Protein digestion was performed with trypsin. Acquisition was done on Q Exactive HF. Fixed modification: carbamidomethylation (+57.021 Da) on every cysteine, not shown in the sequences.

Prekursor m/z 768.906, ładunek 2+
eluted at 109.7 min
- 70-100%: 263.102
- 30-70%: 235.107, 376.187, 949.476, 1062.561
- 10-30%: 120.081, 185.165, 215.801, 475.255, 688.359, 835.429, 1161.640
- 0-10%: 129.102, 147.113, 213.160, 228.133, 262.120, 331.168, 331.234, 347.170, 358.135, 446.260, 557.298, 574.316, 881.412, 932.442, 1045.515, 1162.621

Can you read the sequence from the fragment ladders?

The 2+ precursor ion, m/z 768.906, has neutral mass 1535.797 Da.

Beginning at water plus a proton (19.018), read the y ions from the C-terminus:
y1 147.113: +128.095 = K
y3 331.234: +184.121 = possibly A + L/I (order not shown)
y4 446.260: +115.026 = D
y5 574.316: +128.056 = Q
y6 688.359: +114.043 = N
y7 835.429: +147.070 = F
y8 949.476: +114.047 = N
y9 1062.561: +113.085 = L/I
Gap from the last y ion to MH+: 474.24 = residues not identified by this step

b series, reading in from the N-terminus, initial value a proton (1.007):
b2 263.102: +262.095 = possibly D + F, or M + M (order not shown)
b3 376.187: +113.085 = L/I
b4 475.255: +99.068 = V

Together the steps give (262.095 Da)LVLNFNQD(184.121 Da)K, with each open stretch written as its mass. Read L as L or I.

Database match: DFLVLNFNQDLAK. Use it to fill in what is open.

262.095 Da is DF, whose residues add up to 262.095.
184.121 Da is LA, whose residues add up to 184.121.
The whole peptide comes to 1535.798 Da, against 1535.797 measured.

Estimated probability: 0.99
Peak assignments: 147.113 y1; 331.234 y3; 446.260 y4; 574.316 y5; 688.359 y6; 835.429 y7; 949.476 y8; 1062.561 y9; 263.102 b2; 376.187 b3; 475.255 b4; 129.102 y1-H2O; 557.298 y5-NH3; 932.442 y8-NH3; 235.107 a2; 185.165 LV-CO internal; 213.160 LV internal; 228.133 LN internal; 262.120 NF internal; 358.135 NQD internal; 120.081 imm(F)